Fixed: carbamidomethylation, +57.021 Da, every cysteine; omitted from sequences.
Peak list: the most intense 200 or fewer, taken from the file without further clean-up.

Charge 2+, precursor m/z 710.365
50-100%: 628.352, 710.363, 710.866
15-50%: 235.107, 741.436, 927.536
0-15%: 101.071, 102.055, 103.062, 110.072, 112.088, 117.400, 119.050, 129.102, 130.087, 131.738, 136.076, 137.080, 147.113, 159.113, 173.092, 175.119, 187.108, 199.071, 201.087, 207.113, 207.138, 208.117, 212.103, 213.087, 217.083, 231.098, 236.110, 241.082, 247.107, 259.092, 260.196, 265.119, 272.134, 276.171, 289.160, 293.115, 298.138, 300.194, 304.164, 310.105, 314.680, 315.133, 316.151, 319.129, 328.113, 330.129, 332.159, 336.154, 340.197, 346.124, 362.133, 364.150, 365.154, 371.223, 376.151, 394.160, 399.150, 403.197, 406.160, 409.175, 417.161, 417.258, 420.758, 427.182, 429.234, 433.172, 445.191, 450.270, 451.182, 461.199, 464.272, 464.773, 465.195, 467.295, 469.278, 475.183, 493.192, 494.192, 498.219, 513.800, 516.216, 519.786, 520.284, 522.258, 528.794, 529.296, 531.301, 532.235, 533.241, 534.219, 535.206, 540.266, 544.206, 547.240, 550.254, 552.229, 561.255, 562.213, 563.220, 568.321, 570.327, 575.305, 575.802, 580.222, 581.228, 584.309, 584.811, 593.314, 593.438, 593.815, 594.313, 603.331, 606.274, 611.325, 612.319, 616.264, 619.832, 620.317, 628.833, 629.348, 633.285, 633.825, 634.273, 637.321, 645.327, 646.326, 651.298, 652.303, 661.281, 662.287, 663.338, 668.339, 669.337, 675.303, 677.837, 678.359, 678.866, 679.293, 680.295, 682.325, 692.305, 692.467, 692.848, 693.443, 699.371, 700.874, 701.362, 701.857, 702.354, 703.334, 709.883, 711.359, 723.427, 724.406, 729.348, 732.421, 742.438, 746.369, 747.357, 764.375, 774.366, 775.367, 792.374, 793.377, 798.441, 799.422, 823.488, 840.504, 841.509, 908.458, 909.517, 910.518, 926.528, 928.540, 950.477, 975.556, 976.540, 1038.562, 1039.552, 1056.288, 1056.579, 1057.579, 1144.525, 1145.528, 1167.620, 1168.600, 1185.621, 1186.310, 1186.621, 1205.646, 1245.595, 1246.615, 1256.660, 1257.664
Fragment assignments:
- 175.119: y1
- 289.160: y2
- 417.258: y3
- 531.301: y4
- 628.352: y5
- 741.436: y6
- 371.223: y6++
- 840.504: y7
- 420.758: y7++
- 927.536: y8
- 464.272: y8++
- 1056.579: y9
- 528.794: y9++
- 1185.621: y10
- 593.314: y10++
- 1256.660: y11
- 628.833: y11++
- 235.107: b2
- 364.150: b3
- 493.192: b4
- 580.222: b5
- 679.293: b6
- 792.374: b7
- 272.134: y2-NH3
- 611.325: y5-NH3
- 724.406: y6-NH3
- 909.517: y8-H2O
- 910.518: y8-NH3
- 1038.562: y9-H2O
- 1039.552: y9-NH3
- 519.786: y9-H2O++
- 1167.620: y10-H2O
- 1168.600: y10-NH3
- 584.309: y10-H2O++
- 619.832: y11-H2O++
- 620.317: y11-NH3++
- 475.183: b4-H2O
- 562.213: b5-H2O
- 661.281: b6-H2O
- 774.366: b7-H2O
- 207.113: a2
- 336.154: a3
- 465.195: a4
- 552.229: a5
- 651.298: a6
- 701.362: parent-H2O++
- 710.363: parent++
- 159.113: int(SV-CO)
- 173.092: int(AE-CO)
- 187.108: int(SV)
- 199.071: int(ES-H2O)
- 201.087: int(AE)
- 212.103: int(PN)
- 217.083: int(ES)
- 231.098: int(EE-CO)
- 241.082: int(EE-H2O)
- 259.092: int(EE)
- 298.138: int(ESV-H2O)
- 300.194: int(SVL)
- 316.151: int(ESV)
- 328.113: int(EES-H2O)
- 330.129: int(AEE)
- 340.197: int(PNK)
- 346.124: int(EES)
- 417.161: int(AEES)
- 429.234: int(ESVL)
- 445.191: int(EESV)
- 102.055: imm(E)
- 112.088: imm(R-NH3)
- 136.076: imm(Y)
- 137.080: imm(Y) 13C
- 208.117: a2 13C
- 236.110: b2 13C
- 365.154: b3 13C
- 464.773: y8++ 13C
- 494.192: b4 13C
- 520.284: y9-H2O++ 13C
- 529.296: y9++ 13C
- 563.220: b5-H2O 13C
- 581.228: b5 13C
- 584.811: y10-H2O++ 13C
- 593.815: y10++ 13C
- 594.313: y10++ 13C2
- 652.303: a6 13C
- 662.287: b6-H2O 13C
- 680.295: b6 13C
- 701.857: parent-H2O++ 13C
- 702.354: parent-H2O++ 13C2
- 710.866: parent++ 13C
- 742.438: y6 13C
- 775.367: b7-H2O 13C
- 793.377: b7 13C
- 841.509: y7 13C
- 928.540: y8 13C
- 1057.579: y9 13C
- 1186.621: y10 13C
- 1257.664: y11 13C
Leading candidate: YAEESVLPNKNR (prob. 99%)
Modifications: none
Formula: C61H98N18O21
Bond coverage: 11 of 11
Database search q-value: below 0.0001
Observed mass: 1418.715 Da
Residues the ladder does not order: none

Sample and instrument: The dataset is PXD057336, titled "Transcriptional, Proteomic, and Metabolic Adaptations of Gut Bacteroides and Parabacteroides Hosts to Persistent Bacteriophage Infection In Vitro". The proteins underwent trypsin digestion. How were the spectra acquired? On Orbitrap Exploris 480, using HCD.